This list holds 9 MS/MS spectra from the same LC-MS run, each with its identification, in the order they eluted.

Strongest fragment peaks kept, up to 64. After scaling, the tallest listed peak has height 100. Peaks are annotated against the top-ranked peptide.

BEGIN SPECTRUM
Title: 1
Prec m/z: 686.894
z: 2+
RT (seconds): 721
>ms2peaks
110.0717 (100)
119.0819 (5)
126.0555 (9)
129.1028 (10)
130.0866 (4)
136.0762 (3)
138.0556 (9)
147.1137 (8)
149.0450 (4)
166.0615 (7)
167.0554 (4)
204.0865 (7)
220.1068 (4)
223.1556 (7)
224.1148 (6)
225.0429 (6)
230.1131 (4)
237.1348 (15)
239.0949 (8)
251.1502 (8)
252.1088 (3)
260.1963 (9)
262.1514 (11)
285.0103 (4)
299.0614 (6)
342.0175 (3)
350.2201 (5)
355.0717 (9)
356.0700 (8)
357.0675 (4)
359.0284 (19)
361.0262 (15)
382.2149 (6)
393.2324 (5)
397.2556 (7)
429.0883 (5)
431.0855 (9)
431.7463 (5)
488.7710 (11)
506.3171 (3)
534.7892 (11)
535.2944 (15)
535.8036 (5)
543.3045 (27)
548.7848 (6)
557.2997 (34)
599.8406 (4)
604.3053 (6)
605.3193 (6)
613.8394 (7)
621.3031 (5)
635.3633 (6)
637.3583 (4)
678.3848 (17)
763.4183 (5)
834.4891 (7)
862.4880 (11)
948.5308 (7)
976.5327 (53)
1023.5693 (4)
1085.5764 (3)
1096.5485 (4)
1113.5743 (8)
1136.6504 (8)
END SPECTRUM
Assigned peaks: 1023.57 (y9), 1136.65 (y10), 637.36 (y11++), 237.13 (b2), 350.22 (b3), 599.84 (b11++), 678.38 (precursor-NH3++), 110.07 (imm H)
Best hit: VHLEAGVNHIKR - highly likely

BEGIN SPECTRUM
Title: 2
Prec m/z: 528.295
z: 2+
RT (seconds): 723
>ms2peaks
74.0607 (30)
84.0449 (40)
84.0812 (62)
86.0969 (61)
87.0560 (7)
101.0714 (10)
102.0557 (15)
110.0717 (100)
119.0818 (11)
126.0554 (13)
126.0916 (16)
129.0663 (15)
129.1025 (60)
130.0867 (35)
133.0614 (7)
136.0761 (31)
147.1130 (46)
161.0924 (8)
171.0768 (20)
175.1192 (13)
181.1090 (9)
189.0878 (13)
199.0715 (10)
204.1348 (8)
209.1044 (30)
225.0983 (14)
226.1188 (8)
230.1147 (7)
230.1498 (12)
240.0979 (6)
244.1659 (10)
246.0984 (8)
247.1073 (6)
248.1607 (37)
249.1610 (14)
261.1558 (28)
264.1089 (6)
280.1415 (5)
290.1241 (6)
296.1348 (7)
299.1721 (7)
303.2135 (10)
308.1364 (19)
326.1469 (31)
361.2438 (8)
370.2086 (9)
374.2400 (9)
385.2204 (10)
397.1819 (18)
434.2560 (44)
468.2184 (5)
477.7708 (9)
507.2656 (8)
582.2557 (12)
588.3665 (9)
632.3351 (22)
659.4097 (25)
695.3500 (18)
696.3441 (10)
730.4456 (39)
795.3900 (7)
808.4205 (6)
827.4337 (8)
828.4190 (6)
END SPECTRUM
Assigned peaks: 147.11 (y1), 248.16 (y2), 361.24 (y3), 588.37 (y6), 659.41 (y7), 730.45 (y8), 434.26 (y9++), 477.77 (y10++), 189.09 (b2), 326.15 (b3), 397.18 (b4), 468.22 (b5), 582.26 (b7), 695.35 (b8), 808.42 (b9), 129.10 (y1-H2O), 130.09 (y1-NH3), 230.15 (y2-H2O), 171.08 (b2-H2O), 308.14 (b3-H2O), 74.06 (a1), 161.09 (a2), 101.07 (AG-CO internal), 129.07 (AG internal), 181.11 (HA-CO internal), 209.10 (HA internal), 225.10 (SH internal), 280.14 (HAA internal), 296.13 (SHA internal), 299.17 (AGGL internal), 84.08 (imm K-NH3), 86.10 (imm L/I), 110.07 (imm H)
Best hit: TSHAAGGLLTK - almost certain

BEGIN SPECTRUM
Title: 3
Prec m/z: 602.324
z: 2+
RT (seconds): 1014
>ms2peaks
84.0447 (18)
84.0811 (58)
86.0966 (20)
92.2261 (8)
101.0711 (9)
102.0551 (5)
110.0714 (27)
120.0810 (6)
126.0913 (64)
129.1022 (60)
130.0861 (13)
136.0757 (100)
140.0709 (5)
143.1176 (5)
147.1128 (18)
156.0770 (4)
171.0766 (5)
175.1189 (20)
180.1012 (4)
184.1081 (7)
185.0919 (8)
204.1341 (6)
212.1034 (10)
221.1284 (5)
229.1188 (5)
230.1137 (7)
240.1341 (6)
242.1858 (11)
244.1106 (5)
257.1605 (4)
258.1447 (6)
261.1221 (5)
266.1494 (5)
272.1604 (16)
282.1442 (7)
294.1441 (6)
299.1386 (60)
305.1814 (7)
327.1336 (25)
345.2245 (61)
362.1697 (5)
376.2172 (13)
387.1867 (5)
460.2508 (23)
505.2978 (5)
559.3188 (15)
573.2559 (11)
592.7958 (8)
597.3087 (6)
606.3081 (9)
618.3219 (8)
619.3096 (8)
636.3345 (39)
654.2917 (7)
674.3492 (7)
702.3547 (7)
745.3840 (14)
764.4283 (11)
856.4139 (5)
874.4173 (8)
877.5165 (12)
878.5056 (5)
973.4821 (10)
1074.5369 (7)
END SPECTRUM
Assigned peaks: 147.11 (y1), 376.22 (y3), 636.33 (y5), 764.43 (y6), 877.52 (y7), 327.13 (b2), 129.10 (y1-H2O), 130.09 (y1-NH3), 257.16 (y2-H2O), 258.14 (y2-NH3), 618.32 (y5-H2O), 619.31 (y5-NH3), 299.14 (a2), 362.17 (PYT internal), 84.04 (imm Q-NH3), 84.08 (imm K-NH3), 86.10 (imm L/I), 101.07 (imm Q), 136.08 (imm Y)
Best hit: YYLKPYTQK - almost certain

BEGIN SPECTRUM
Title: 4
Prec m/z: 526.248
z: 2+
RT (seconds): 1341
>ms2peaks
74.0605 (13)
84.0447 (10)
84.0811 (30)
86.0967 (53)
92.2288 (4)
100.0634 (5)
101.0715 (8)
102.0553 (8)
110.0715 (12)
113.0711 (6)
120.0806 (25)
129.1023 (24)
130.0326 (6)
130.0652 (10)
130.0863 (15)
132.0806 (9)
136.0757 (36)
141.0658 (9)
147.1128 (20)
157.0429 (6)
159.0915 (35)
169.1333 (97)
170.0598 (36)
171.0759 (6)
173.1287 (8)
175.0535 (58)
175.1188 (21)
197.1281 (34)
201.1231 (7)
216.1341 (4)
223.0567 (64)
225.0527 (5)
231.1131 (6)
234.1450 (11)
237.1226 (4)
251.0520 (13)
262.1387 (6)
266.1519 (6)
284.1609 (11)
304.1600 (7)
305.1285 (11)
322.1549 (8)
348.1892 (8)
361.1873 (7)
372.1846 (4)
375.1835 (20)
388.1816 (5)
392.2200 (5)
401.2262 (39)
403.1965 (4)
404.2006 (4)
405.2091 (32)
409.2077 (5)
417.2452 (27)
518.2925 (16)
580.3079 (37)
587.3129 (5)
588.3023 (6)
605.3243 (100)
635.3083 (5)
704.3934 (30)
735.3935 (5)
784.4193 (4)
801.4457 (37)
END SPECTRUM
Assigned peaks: 147.11 (y1), 234.15 (y2), 348.19 (y3), 405.21 (y4), 518.29 (y5), 605.32 (y6), 704.39 (y7), 801.45 (y8), 401.23 (y8++), 251.05 (b2), 129.10 (y1-H2O), 130.09 (y1-NH3), 216.13 (y2-H2O), 388.18 (y4-NH3), 587.31 (y6-H2O), 588.30 (y6-NH3), 784.42 (y8-NH3), 392.22 (y8-H2O++), 74.06 (a1), 223.06 (a2), 169.13 (PV-CO internal), 173.13 (SL-CO internal), 197.13 (PV internal), 201.12 (SL internal), 266.15 (PVS-H2O internal), 284.16 (PVS internal), 372.18 (SLGN internal), 84.08 (imm K-NH3), 86.10 (imm L/I)
Best hit: TC[+45.9877]PVSLGNSK - highly likely

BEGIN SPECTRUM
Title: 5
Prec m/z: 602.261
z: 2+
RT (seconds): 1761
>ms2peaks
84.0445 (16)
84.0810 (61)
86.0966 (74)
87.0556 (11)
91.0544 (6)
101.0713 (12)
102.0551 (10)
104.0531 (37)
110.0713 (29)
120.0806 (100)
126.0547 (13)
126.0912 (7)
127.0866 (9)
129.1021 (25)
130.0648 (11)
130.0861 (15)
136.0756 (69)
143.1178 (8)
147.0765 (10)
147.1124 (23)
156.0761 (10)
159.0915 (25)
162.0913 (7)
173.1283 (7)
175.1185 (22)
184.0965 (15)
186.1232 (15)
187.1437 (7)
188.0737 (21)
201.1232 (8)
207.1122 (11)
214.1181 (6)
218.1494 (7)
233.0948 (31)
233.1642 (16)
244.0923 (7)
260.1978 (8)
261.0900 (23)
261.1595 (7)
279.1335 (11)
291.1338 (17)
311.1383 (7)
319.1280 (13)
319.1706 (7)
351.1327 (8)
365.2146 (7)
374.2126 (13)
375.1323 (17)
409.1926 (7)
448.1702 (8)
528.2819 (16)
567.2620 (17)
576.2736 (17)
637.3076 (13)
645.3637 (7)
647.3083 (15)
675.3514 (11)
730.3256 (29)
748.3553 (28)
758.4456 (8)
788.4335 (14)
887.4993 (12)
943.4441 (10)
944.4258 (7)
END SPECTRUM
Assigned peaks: 147.11 (y1), 260.20 (y2), 409.19 (y3), 567.26 (y5), 730.33 (y6), 943.44 (y8), 261.09 (b2), 375.13 (b3), 129.10 (y1-H2O), 130.09 (y1-NH3), 233.09 (a2), 84.04 (imm E-H2O), 84.08 (imm K-NH3), 86.10 (imm L/I), 87.06 (imm N), 102.06 (imm E), 104.05 (imm M), 136.08 (imm Y)
Best hit: MENVYGTC[+45.9877]LK - highly likely

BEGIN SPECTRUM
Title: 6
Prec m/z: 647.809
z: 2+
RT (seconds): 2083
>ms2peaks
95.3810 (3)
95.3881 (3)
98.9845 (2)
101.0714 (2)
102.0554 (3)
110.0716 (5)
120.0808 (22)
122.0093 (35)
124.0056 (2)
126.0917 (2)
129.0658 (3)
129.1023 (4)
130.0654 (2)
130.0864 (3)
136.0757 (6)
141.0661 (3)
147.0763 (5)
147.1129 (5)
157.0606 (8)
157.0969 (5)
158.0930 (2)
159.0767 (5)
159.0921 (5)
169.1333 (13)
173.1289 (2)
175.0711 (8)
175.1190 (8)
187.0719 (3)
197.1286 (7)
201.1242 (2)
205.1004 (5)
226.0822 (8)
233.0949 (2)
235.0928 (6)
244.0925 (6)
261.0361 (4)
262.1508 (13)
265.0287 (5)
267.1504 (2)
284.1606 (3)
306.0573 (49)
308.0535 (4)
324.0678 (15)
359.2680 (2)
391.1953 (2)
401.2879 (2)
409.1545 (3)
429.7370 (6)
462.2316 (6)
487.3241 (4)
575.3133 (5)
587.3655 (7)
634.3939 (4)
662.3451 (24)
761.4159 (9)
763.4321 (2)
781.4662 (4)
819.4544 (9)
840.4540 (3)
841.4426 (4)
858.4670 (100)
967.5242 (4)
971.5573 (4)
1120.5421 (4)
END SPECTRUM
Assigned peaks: 175.12 (y1), 262.15 (y2), 391.20 (y3), 462.23 (y4), 575.31 (y5), 662.35 (y6), 761.42 (y7), 858.47 (y8), 429.74 (y8++), 971.56 (y9), 1120.54 (y10), 175.07 (b2), 324.07 (b3), 158.09 (y1-NH3), 840.45 (y8-H2O), 841.44 (y8-NH3), 157.06 (b2-H2O), 306.06 (b3-H2O), 147.08 (a2), 169.13 (PV-CO internal), 173.13 (SL-CO internal), 197.13 (PV internal), 201.12 (SL internal), 284.16 (PVS internal), 102.06 (imm E)
Best hit: SSC[+45.9877]LPVSLAESR - highly likely

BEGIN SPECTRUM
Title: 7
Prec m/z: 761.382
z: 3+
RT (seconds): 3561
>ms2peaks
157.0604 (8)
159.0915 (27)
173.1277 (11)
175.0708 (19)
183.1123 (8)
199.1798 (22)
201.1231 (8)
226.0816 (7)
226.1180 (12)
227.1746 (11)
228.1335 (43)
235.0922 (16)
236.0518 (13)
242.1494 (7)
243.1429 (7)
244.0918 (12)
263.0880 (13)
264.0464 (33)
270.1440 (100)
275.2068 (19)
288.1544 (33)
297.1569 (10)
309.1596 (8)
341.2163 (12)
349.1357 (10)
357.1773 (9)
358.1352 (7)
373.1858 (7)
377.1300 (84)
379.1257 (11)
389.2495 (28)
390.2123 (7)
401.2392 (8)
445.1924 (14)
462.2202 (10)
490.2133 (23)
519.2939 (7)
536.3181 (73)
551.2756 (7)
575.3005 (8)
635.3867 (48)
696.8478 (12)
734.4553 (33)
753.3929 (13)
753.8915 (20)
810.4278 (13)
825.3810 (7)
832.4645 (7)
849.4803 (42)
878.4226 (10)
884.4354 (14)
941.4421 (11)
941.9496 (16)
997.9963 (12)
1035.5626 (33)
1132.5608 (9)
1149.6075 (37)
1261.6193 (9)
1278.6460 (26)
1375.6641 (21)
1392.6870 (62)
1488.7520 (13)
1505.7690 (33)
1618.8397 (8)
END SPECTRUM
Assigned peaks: 275.21 (y2), 389.25 (y3), 536.32 (y4), 635.39 (y5), 734.46 (y6), 849.48 (y7), 1035.56 (y8), 1149.61 (y9), 575.30 (y9++), 1278.65 (y10), 1392.69 (y11), 696.85 (y11++), 1505.77 (y12), 753.39 (y12++), 1618.84 (y13), 884.44 (y14++), 941.44 (y15++), 998.00 (y16++), 175.07 (b2), 288.15 (b3), 401.24 (b4), 519.29 (y4-NH3), 1261.62 (y10-NH3), 1375.66 (y11-NH3), 1488.75 (y12-NH3), 157.06 (b2-H2O), 270.14 (b3-H2O), 173.13 (SI-CO internal), 183.11 (SI-H2O internal), 199.18 (IL-CO internal), 201.12 (SI internal), 226.08 (NE-H2O internal), 227.17 (IL internal), 228.13 (LN internal), 235.09 (C[+45.9877]L-CO internal), 236.05 (NC[+45.9877]-CO internal), 243.14 (NK internal), 244.09 (NE internal), 263.09 (C[+45.9877]L internal), 264.05 (NC[+45.9877] internal), 341.22 (ILN internal), 357.18 (LNE internal), 358.14 (NEN internal), 377.13 (LNC[+45.9877] internal), 390.21 (FNK internal), 490.21 (ILNC[+45.9877] internal), 159.09 (imm W), 753.89 (y12++ isotope), 941.95 (y15++ isotope)
Best hit: SSILNC[+45.9877]LLNENWDVVFNKK - highly likely

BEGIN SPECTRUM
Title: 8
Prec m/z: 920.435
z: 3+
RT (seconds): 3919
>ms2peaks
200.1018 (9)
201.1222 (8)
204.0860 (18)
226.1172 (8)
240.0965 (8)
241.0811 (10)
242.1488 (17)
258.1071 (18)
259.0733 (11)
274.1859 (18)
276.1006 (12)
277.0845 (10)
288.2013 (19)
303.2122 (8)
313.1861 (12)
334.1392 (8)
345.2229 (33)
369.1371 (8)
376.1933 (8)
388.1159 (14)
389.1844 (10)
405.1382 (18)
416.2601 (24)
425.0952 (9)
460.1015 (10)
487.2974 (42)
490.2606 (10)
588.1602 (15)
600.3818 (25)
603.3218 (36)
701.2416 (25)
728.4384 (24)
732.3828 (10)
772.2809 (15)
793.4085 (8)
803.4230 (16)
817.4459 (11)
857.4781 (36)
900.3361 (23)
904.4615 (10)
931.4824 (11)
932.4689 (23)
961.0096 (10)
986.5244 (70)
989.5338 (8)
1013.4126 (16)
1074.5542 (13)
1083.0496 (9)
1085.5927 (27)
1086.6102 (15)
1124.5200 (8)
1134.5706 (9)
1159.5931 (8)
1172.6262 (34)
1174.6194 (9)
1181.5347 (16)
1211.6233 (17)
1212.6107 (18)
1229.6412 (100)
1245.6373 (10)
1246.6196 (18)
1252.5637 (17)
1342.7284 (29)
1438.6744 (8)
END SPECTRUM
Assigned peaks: 288.20 (y2), 416.26 (y3), 487.30 (y4), 600.38 (y5), 728.44 (y6), 857.48 (y7), 986.52 (y8), 1085.59 (y9), 1172.63 (y10), 1229.64 (y11), 1342.73 (y12), 460.10 (b3), 588.16 (b4), 701.24 (b5), 772.28 (b6), 900.34 (b7), 1013.41 (b8), 1211.62 (y11-H2O), 1212.61 (y11-NH3), 200.10 (AQ internal), 240.10 (QE-H2O internal), 242.15 (QL internal), 258.11 (QE internal), 259.07 (EM[+15.9949]-H2O internal), 276.10 (M[+15.9949]Q internal), 277.08 (EM[+15.9949] internal), 313.19 (QLA internal), 389.18 (M[+15.9949]QL internal), 425.10 (C[+45.9877]M[+15.9949]Q internal)
Best hit: YC[+45.9877]M[+15.9949]QLAQIQEM[+15.9949]IGSVEEQLAQLR - highly likely

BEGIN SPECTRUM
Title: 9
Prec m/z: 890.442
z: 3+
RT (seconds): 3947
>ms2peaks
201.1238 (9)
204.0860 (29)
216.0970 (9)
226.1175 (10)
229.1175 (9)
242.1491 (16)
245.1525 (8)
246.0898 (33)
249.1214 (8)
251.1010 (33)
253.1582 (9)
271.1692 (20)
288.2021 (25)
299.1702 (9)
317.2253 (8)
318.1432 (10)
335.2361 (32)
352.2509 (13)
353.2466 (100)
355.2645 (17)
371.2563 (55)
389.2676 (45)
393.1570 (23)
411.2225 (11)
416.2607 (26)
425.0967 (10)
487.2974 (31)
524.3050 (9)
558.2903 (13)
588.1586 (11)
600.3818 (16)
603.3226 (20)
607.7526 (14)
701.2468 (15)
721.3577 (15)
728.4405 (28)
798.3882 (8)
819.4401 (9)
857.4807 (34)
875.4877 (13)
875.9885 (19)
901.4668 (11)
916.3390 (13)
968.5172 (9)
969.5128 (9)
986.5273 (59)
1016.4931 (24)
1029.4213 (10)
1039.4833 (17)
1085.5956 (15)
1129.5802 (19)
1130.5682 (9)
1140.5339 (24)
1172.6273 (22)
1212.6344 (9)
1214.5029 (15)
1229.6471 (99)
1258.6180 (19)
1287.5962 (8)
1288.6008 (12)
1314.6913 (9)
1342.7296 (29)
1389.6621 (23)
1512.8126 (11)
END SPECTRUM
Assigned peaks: 288.20 (y2), 416.26 (y3), 487.30 (y4), 600.38 (y5), 728.44 (y6), 857.48 (y7), 986.53 (y8), 1085.60 (y9), 1172.63 (y10), 1229.65 (y11), 1342.73 (y12), 588.16 (b4), 701.25 (b5), 916.34 (b7), 1029.42 (b8), 1214.50 (b10), 968.52 (y8-H2O), 1212.63 (y11-NH3), 299.17 (IQG internal), 425.10 (C[+45.9877]M[+15.9949]Q internal), 969.51 (y8-H2O isotope)
Best hit: YC[+45.9877]M[+15.9949]QLSQIQGLIGSVEEQLAQLR - highly likely
Further peaks fit a co-eluting peptide: MNFMEIDEFTYTLK, charge 2, m/z 891.42; its peaks: 246.09 (b2), 393.16 (b3), 524.31 (y4), 901.47 (y7), 1016.49 (y8), 1129.58 (y9), 1258.62 (y10), 1389.66 (y11)

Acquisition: Sample organism: Drosophila melanogaster. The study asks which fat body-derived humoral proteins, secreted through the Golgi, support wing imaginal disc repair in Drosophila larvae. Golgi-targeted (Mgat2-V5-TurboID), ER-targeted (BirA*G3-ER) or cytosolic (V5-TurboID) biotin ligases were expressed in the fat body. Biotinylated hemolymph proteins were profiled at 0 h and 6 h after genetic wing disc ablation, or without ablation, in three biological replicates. Experimental condition: material: larval hemolymph; genotype: fat body Mgat2-V5-TurboID (Golgi-targeted); treatment: wing disc ablation. Enzymatic digestion was performed using trypsin. Recorded with HCD fragmentation (instrument: Q Exactive).